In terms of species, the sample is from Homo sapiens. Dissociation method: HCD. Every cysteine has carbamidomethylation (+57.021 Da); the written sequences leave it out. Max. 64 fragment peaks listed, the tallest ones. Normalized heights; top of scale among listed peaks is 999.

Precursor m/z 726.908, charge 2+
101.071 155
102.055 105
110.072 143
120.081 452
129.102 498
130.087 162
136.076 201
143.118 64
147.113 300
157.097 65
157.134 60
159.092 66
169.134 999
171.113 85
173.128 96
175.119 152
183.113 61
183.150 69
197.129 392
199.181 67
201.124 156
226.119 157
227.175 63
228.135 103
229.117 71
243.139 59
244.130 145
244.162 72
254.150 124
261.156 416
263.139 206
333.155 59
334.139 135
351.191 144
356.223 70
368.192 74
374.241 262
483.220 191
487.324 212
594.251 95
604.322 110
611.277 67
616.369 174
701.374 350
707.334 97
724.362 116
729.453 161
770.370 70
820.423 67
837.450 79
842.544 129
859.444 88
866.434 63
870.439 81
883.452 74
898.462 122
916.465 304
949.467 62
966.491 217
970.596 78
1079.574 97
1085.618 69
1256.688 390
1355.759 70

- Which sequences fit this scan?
  PVGNDQLLEILNK (prob. 99%)

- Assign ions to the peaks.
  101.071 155 imm Q
102.055 105 imm E
110.072 143 ?
120.081 452 ?
129.102 498 y(1)-H2O
130.087 162 y(1)-NH3
136.076 201 ?
143.118 64 ?
147.113 300 y(1)
157.097 65 internal VG
157.134 60 ?
159.092 66 ?
169.134 999 a(2)
171.113 85 ?
173.128 96 ?
175.119 152 ?
183.113 61 ?
183.150 69 ?
197.129 392 b(2)
199.181 67 internal LL-CO
201.124 156 ?
226.119 157 ?
227.175 63 internal LL
228.135 103 internal LN
229.117 71 ?
243.139 59 ?
244.130 145 y(2)-NH3
244.162 72 ?
254.150 124 b(3)
261.156 416 y(2)
263.139 206 ?
333.155 59 ?
334.139 135 ?
351.191 144 ?
356.223 70 y(6)-H2O(2+)
368.192 74 b(4)
374.241 262 y(3)
483.220 191 b(5)
487.324 212 y(4)
594.251 95 b(6)-NH3
604.322 110 ?
611.277 67 b(6)
616.369 174 y(5)
701.374 350 ?
707.334 97 b(7)-NH3
724.362 116 b(7)
729.453 161 y(6)
770.370 70 ?
820.423 67 b(8)-NH3
837.450 79 b(8)
842.544 129 y(7)
859.444 88 ?
866.434 63 ?
870.439 81 ?
883.452 74 ?
898.462 122 ?
916.465 304 ?
949.467 62 b(9)-NH3
966.491 217 b(9)
970.596 78 y(8)
1079.574 97 b(10)
1085.618 69 y(9)
1256.688 390 y(11)
1355.759 70 y(12)

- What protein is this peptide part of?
  Periostin (POSTN, Q15063), residues 634 to 646.

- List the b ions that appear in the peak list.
  b2, b3, b4, b5, b6, b7, b8, b9 and b10.

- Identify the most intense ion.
  m/z: 169.134 | Ion: a(2) | Description: the first 2 residues (PV), charge 1+, minus CO

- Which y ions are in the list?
  y1, y2, y3, y4, y5, y6, y7, y8, y9, y11 and y12.